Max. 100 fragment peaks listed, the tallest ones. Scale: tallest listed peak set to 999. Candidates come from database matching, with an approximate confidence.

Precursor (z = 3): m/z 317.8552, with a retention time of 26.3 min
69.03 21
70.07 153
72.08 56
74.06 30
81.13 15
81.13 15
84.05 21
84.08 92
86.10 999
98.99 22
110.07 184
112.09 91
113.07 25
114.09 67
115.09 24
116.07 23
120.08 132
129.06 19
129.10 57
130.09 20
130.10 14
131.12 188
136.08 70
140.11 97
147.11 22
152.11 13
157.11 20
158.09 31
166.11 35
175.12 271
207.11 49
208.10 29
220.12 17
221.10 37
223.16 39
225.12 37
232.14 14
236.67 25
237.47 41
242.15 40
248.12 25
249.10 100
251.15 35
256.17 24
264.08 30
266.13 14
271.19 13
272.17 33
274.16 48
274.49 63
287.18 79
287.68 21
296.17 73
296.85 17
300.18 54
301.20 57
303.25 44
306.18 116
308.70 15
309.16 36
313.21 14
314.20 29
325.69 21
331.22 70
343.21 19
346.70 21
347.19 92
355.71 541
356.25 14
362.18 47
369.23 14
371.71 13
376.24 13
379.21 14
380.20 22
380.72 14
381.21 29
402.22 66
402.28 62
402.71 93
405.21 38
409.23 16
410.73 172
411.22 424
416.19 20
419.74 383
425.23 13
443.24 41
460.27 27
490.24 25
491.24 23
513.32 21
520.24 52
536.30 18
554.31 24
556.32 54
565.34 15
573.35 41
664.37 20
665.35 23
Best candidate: LQHLERR 0.99
PTMs: none
Calculated mass: 950.5410 Da
Bonds covered: 6 of 6
Observed mass: 950.544 Da
Peak labels:
84.05	Imm-E-H2O
86.10	Imm-L/I
110.07	Imm-H
112.09	Imm-R-NH3
157.11	y1-H2O+
158.09	y1-NH3+
166.11	y2++
175.12	y1+
223.16	int. HL-CO
225.12	b2-NH3+
237.47	y5+++
242.15	b2+
251.15	int. HL
266.13	int. QH
287.18	y4++
314.20	y2-NH3+
331.22	y2+
346.70	y5-H2O++
347.19	y5-NH3++
355.71	y5++
362.18	b3-NH3+
379.21	b3+
380.20	int. HLE
410.73	y6-H2O++
411.22	y6-NH3++
419.74	y6++
443.24	y3-NH3+
460.27	y3+
536.30	int. HLER
556.32	y4-NH3+
573.35	y4+

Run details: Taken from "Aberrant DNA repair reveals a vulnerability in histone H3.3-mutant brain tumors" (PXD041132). The sample analysed here came from Homo sapiens. Recorded for this sample: strain: U2OS; material: cells (histone gel bands from total extract). The proteins had been digested by trypsin. Instrument: Q Exactive HF (fragmentation by HCD).